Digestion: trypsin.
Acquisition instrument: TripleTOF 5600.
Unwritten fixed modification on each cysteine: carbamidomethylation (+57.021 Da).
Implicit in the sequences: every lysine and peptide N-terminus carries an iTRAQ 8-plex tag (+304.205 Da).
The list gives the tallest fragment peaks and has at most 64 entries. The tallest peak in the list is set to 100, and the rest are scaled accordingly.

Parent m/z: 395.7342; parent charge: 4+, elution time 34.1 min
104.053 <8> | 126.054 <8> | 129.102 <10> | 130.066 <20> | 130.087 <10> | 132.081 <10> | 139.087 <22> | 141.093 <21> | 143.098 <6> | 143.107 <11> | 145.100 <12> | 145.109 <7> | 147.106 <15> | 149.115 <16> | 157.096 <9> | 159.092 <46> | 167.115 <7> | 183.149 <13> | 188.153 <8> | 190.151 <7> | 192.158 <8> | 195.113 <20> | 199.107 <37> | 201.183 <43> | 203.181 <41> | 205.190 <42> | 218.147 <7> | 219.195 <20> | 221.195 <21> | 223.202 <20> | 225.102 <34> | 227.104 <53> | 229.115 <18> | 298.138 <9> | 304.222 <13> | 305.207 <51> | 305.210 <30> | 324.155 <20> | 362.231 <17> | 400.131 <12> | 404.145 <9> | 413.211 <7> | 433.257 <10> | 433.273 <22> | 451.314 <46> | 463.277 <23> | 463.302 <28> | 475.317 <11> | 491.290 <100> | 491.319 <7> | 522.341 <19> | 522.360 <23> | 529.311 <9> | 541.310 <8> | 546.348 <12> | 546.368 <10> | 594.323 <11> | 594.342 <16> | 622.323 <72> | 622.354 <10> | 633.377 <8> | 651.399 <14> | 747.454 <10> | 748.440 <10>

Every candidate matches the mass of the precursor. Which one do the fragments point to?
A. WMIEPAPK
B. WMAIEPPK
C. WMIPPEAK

Final answer: C, WMIPPEAK.

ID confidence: near certain
Identified fragments:
mz,ion
104.05,imm(M)
159.09,imm(W)
298.14,internal PEA
305.21,tag ion
324.16,internal PPE
451.31,y1
463.30,a1
491.29,b1
522.36,y2
594.34,a2
622.32,b2
633.38,y3-H2O
651.40,y3
748.44,y4